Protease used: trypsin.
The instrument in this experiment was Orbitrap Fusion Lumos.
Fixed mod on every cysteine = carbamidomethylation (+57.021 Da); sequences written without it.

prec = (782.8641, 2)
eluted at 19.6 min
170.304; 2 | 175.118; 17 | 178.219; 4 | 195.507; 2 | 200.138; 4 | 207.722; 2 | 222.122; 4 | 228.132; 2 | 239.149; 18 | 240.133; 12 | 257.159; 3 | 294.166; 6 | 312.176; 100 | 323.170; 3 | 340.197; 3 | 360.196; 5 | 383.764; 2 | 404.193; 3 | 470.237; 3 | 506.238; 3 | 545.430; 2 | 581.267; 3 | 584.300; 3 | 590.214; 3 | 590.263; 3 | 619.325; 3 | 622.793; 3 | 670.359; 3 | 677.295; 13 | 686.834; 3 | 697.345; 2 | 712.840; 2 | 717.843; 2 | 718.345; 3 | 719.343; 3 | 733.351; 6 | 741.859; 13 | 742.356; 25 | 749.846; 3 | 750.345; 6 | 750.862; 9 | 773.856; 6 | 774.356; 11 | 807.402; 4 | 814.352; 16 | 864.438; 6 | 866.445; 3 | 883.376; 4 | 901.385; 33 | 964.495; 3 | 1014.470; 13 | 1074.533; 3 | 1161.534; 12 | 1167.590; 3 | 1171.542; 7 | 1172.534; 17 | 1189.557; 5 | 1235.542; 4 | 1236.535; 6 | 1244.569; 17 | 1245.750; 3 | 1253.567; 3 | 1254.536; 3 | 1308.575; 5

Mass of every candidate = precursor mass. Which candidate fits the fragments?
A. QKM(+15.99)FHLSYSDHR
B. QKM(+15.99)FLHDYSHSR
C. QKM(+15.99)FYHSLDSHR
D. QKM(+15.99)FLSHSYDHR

Option D. Matched ions (b and y): 10 for A, 8 for B, 9 for C and 12 for D.

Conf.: firm
Assignments: 175.118 = y1+; 239.149 = b2-H2O+; 240.133 = b2-NH3+; 257.159 = b2+; 294.166 = y2-H2O+; 312.176 = y2+; 340.197 = b3-CH4SO+; 404.193 = b3+; 581.267 = y9++; 590.263 = y4+; 677.295 = y5+; 750.862 = precursor-CH4SO++; 773.856 = precursor-H2O++; 774.356 = precursor-NH3++; 814.352 = y6+; 883.376 = y7-H2O+; 901.385 = y7+; 1014.470 = y8+; 1074.533 = b9-CH4SO+; 1161.534 = y9+; 1189.557 = b10-CH4SO+; 1235.542 = b10-H2O+; 1236.535 = b10-NH3+; 1244.569 = y10-CH4SO+; 1308.575 = y10+